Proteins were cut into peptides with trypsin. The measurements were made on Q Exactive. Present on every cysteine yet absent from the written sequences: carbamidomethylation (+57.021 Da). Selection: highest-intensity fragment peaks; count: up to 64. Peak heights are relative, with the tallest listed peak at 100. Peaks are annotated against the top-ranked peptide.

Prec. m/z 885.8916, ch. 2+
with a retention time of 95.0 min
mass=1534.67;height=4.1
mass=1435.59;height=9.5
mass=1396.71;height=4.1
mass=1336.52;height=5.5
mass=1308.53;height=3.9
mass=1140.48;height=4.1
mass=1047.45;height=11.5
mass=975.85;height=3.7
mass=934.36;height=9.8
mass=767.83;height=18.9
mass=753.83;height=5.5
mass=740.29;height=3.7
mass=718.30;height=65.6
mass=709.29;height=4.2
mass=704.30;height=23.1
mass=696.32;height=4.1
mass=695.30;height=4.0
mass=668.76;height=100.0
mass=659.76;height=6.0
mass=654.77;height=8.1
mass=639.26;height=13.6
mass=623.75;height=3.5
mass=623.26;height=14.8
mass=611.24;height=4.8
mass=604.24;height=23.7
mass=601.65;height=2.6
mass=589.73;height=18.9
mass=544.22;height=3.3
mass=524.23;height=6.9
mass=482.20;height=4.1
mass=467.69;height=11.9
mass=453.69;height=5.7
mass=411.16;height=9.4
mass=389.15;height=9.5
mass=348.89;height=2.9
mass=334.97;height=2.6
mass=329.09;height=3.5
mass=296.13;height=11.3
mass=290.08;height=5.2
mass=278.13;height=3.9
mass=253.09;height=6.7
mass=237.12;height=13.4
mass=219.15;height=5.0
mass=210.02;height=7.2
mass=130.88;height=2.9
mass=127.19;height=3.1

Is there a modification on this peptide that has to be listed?
No, none to report.

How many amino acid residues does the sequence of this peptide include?
Number of residues: 16.

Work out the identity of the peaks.
237.12,y2
296.13,b3
411.16,b4
482.20,b5
611.24,b6
934.36,b9
467.69,b9(2+)
1047.45,b10
524.23,b10(2+)
604.24,b11(2+)
1336.52,b12
668.76,b12(2+)
1435.59,b13
718.30,b13(2+)
1534.67,b14
767.83,b14(2+)
278.13,b3-H2O
659.76,b12-H2O(2+)
709.29,b13-H2O(2+)
1308.53,a12
253.09,HD internal
290.08,CE internal
389.15,CEV internal

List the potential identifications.
SAHDAEEGHICEVVFA [0.99]

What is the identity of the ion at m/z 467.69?
The signal at m/z 467.69 is annotated b9(2+): the first 9 residues (SAHDAEEGH), charge 2+.

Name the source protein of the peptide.
oxoglutarate dehydrogenase (succinyl-transferring) (C3747_85g203, A0A2V2WJP5, Trypanosoma cruzi), residues 991 to 1006 (other genes whose proteins hold it: 1).

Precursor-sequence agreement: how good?
+0.4 ppm, based on a calculated m/z of 885.8912.

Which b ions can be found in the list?
b3, b4, b5, b6, b9, b10, b11, b12, b13 and b14.